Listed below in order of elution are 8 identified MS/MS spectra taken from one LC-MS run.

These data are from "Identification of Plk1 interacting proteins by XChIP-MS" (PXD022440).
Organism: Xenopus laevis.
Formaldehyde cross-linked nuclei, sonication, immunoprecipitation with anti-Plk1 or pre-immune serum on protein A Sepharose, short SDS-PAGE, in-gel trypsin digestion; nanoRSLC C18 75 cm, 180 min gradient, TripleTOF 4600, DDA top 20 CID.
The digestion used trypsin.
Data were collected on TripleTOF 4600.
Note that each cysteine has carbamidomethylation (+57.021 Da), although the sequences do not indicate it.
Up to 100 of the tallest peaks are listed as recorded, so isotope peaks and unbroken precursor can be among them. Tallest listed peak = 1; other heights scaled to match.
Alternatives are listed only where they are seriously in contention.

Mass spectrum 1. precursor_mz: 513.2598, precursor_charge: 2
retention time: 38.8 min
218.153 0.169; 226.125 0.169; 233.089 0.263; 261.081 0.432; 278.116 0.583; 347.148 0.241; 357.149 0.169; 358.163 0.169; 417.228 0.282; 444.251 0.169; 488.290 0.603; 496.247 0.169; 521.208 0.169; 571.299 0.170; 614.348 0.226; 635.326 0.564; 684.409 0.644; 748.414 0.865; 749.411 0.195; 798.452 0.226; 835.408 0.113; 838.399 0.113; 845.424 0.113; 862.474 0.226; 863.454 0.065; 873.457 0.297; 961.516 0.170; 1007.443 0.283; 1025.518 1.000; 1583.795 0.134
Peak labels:
| m/z | ion |
|---|---|
| 218.153 | y2 |
| 488.290 | y6 |
| 635.326 | y7 |
| 748.414 | y8 |
| 278.116 | b2 |
| 684.409 | y8-CH4SO |
| 845.424 | y9-NH3 |
| 521.208 | b4-NH3 |
| 1025.518 | precursor |
| 749.411 | y8+i |
Plausible peptides: {"YNLM[+15.9949]AGAAAK": 0.90}
Theoretical neutral mass: 1024.5012 Da
Error: +3.8 ppm
Matched intensity: 55%

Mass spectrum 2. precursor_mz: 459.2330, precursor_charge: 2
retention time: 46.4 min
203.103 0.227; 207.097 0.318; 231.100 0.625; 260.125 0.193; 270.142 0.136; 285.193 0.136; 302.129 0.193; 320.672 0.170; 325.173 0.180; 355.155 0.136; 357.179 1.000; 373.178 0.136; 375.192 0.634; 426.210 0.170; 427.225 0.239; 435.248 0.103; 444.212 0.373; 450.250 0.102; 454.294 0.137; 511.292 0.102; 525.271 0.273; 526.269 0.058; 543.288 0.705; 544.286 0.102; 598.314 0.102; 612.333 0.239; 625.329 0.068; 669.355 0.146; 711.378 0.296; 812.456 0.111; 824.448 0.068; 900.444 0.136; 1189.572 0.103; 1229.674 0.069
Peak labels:
| m/z | ion |
|---|---|
| 207.097 | y2 |
| 375.192 | y4 |
| 231.100 | b2 |
| 302.129 | b3 |
| 373.178 | b4 |
| 444.212 | b5 |
| 543.288 | b6 |
| 711.378 | b8 |
| 260.125 | y3-H2O |
| 357.179 | y4-H2O |
| 598.314 | y7-H2O |
| 669.355 | y8-H2O |
| 355.155 | b4-H2O |
| 426.210 | b5-H2O |
| 525.271 | b6-H2O |
| 203.103 | a2 |
| 526.269 | b6-H2O+i |
| 544.286 | b6+i |
Plausible peptides: {"TEAAAVPATS": 0.99}
Theoretical neutral mass: 916.4502 Da
Error: +1.4 ppm
Matched intensity: 73%

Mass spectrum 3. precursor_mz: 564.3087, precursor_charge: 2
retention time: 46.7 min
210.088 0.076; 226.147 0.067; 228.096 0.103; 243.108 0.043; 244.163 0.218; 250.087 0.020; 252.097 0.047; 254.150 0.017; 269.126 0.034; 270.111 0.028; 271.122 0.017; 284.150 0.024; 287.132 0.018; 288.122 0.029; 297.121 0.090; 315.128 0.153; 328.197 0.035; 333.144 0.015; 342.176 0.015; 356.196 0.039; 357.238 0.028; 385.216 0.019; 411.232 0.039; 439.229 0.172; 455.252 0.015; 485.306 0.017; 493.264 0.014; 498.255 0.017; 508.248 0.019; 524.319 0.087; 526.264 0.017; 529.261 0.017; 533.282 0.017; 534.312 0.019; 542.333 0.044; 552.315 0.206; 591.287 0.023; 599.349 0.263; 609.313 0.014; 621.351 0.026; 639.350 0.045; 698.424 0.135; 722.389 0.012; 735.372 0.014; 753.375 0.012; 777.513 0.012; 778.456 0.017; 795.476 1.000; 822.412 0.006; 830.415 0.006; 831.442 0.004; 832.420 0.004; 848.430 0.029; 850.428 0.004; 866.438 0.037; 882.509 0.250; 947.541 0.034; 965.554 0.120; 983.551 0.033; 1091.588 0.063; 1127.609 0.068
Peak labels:
| m/z | ion |
|---|---|
| 244.163 | y2 |
| 485.306 | y5 |
| 542.333 | y6 |
| 599.349 | y7 |
| 698.424 | y8 |
| 795.476 | y9 |
| 882.509 | y10 |
| 983.551 | y11 |
| 333.144 | b4 |
| 529.261 | b6 |
| 778.456 | y9-NH3 |
| 965.554 | y11-H2O |
| 228.096 | b3-H2O |
| 315.128 | b4-H2O |
| 866.438 | b11-H2O |
| 1127.609 | precursor |
| 243.108 | internal-GGGA |
| 254.150 | internal-PVG |
| 439.229 | internal-PVGGGA |
Plausible peptides: {"GSTSPVGGGAIPK": 0.99}
Theoretical neutral mass: 1126.5982 Da
Error: +4.1 ppm
Matched intensity: 67%

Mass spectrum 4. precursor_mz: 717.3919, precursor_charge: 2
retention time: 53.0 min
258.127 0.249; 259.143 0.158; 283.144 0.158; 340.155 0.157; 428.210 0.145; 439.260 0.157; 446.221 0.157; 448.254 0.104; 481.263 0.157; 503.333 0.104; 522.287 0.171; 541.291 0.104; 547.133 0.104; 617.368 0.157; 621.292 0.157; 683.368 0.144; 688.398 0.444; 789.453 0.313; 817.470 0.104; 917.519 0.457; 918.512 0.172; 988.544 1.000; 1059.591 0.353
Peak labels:
| m/z | ion |
|---|---|
| 617.368 | y7 |
| 688.398 | y8 |
| 789.453 | y9 |
| 917.519 | y10 |
| 988.544 | y11 |
| 1059.591 | y12 |
| 446.221 | b5 |
| 428.210 | b5-H2O |
Plausible peptides: {"STSVAAQTAGISAAAK": 0.90}
Theoretical neutral mass: 1432.7522 Da
Error: +11.9 ppm
Matched intensity: 58%

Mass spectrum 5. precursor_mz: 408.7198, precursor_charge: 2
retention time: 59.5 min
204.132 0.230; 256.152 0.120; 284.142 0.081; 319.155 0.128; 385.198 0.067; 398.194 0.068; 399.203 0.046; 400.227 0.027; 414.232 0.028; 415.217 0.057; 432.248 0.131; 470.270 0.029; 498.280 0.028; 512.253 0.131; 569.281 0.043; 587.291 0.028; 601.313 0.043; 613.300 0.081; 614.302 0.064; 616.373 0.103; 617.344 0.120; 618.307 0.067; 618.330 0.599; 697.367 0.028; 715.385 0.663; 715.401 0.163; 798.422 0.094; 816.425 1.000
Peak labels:
| m/z | ion |
|---|---|
| 204.132 | y2 |
| 319.155 | y3 |
| 432.248 | y4 |
| 618.330 | y5 |
| 715.385 | y6 |
| 498.280 | b4 |
| 613.300 | b5 |
| 414.232 | y4-H2O |
| 415.217 | y4-NH3 |
| 601.313 | y5-NH3 |
| 697.367 | y6-H2O |
| 816.425 | precursor |
| 284.142 | internal-PW |
| 512.253 | internal-PWLD |
| 614.302 | b5+i |
Plausible peptides: {"TPWLDGK": 0.99}
Theoretical neutral mass: 815.4178 Da
Error: +8.9 ppm
Matched intensity: 77%

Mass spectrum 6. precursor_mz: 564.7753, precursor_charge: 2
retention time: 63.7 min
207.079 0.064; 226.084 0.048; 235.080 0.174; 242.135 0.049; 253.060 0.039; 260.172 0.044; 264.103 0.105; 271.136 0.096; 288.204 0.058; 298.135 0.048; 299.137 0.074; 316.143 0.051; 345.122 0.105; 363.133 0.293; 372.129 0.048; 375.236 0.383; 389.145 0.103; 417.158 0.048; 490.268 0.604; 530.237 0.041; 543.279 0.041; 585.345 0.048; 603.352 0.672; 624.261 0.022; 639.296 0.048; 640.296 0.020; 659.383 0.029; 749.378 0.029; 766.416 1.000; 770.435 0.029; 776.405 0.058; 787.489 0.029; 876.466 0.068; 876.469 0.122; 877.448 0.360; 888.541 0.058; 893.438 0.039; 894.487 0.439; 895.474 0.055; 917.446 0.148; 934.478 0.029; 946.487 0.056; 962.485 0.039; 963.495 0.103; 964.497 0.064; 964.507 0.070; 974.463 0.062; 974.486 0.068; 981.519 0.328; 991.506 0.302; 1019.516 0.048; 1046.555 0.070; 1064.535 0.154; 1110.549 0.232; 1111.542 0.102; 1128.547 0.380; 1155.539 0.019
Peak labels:
| m/z | ion |
|---|---|
| 288.204 | y2 |
| 375.236 | y3 |
| 490.268 | y4 |
| 603.352 | y5 |
| 766.416 | y6 |
| 894.487 | y7 |
| 981.519 | y8 |
| 235.080 | b2 |
| 363.133 | b3 |
| 639.296 | b5 |
| 585.345 | y5-H2O |
| 749.378 | y6-NH3 |
| 876.466 | y7-H2O |
| 877.448 | y7-NH3 |
| 963.495 | y8-H2O |
| 299.137 | b3-CH4SO |
| 345.122 | b3-H2O |
| 207.079 | a2 |
| 1128.547 | precursor |
| 640.296 | b5+i |
| 964.497 | y8-H2O+i |
| 964.507 | y8-H2O+i |
Plausible peptides: {"M[+15.9949]SQYLDSLR": 0.99}
Theoretical neutral mass: 1127.5281 Da
Error: +7.0 ppm
Matched intensity: 68%
Taxon: Xenopus laevis

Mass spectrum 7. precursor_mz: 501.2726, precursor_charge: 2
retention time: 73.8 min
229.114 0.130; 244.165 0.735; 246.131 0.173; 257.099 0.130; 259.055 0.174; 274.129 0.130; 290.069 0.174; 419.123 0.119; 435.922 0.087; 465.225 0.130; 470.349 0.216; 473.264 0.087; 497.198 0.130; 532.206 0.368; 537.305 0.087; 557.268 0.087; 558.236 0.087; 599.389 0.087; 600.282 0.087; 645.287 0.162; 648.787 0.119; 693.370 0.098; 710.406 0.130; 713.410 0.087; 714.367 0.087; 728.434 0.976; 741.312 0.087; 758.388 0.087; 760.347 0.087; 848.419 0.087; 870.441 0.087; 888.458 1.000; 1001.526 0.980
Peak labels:
| m/z | ion |
|---|---|
| 244.165 | y2 |
| 888.458 | y7 |
| 532.206 | b4 |
| 645.287 | b5 |
| 758.388 | b6 |
| 710.406 | y6-H2O |
| 870.441 | y7-H2O |
| 246.131 | a2 |
| 1001.526 | precursor |
| 419.123 | internal-CEE |
Plausible peptides: {"LCEELLPK": 0.95}
Theoretical neutral mass: 1000.5263 Da
Error: +4.3 ppm
Matched intensity: 53%
Taxon: Xenopus laevis

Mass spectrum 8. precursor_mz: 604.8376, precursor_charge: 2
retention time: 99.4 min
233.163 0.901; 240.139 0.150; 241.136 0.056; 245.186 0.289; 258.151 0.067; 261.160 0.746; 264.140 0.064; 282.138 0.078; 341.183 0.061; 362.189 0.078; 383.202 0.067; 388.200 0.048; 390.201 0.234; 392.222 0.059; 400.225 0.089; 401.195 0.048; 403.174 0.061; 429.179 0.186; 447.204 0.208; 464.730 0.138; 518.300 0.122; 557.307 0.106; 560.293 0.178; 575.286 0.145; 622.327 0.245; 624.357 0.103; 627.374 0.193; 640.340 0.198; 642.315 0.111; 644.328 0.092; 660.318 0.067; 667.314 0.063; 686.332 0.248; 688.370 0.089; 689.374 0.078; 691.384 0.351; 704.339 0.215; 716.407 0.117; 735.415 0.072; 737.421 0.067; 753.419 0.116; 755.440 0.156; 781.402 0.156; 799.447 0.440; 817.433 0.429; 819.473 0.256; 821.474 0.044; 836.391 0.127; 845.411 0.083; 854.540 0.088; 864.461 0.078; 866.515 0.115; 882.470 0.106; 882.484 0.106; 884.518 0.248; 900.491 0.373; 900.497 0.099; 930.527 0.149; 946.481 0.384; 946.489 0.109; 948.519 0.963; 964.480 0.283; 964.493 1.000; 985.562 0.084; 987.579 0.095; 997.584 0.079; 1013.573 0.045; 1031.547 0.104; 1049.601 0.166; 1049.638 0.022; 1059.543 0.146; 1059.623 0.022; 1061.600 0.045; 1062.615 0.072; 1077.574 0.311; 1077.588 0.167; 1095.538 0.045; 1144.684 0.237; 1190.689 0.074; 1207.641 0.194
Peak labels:
| m/z | ion |
|---|---|
| 245.186 | y2 |
| 392.222 | y3 |
| 691.384 | y6 |
| 819.473 | y7 |
| 948.519 | y8 |
| 1061.600 | y9 |
| 261.160 | b2 |
| 390.201 | b3 |
| 518.300 | b4 |
| 716.407 | b6 |
| 817.433 | b7 |
| 964.480 | b8 |
| 1077.574 | b9 |
| 627.374 | y6-CH4SO |
| 884.518 | y8-CH4SO |
| 799.447 | b7-H2O |
| 400.225 | b7-H2O^2 |
| 900.491 | b8-CH4SO |
| 946.481 | b8-H2O |
| 1013.573 | b9-CH4SO |
| 1059.543 | b9-H2O |
| 233.163 | a2 |
Plausible peptides: {"FLEKPTTM[+15.9949]LL": 0.99}
Theoretical neutral mass: 1207.6522 Da
Error: +6.9 ppm
Matched intensity: 49%